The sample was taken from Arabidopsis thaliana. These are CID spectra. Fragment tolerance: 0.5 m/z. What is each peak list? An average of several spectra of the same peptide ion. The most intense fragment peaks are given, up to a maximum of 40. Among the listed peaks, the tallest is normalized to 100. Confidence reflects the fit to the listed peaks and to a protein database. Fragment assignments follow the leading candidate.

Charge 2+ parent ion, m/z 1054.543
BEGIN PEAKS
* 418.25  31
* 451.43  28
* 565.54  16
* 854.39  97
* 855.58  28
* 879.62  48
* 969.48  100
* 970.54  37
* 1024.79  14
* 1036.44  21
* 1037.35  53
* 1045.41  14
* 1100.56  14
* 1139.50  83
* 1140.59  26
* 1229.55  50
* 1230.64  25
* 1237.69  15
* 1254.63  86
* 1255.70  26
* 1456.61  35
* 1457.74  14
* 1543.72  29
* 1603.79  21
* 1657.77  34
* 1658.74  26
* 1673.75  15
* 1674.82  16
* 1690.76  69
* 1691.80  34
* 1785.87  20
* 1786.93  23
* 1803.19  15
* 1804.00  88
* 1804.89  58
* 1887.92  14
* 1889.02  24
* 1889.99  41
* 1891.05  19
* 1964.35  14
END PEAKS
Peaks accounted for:
451.43,y1+
565.54,y2+
879.62,y5+
1139.50,y7+
1254.63,y8+
1456.61,y10+
1603.79,y11+
1690.76,y12+
418.25,b1+
854.39,b5+
969.48,b6+
1100.56,b7+
1229.55,b8+
1543.72,b11+
1657.77,b12+
1237.69,y8-NH3+
1673.75,y12-NH3+
1045.41,parent-H2O++
855.58,b5+ isotope
970.54,b6+ isotope
1140.59,y7+ isotope
1230.64,b8+ isotope
1255.70,y8+ isotope
1457.74,y10+ isotope
1658.74,b12+ isotope
1674.82,y12-NH3+ isotope
1691.80,y12+ isotope
Proposed sequence: [+304.2054]-LSFSDDMESNLNK[+304.2054] [high]
Chemical formula: C76[13C]14H146N22[15N]2O31S | Calculated monoisotopic mass: 2107.0717 Da | Bond coverage: 9 of 12 | Protein: Plastidial pyruvate kinase 1, chloroplastic (PKP1, Q9LIK0) | Protein positions: 551-563 | Taxon: Arabidopsis thaliana | Residues the ladder does not order: S4-D5, S9-L11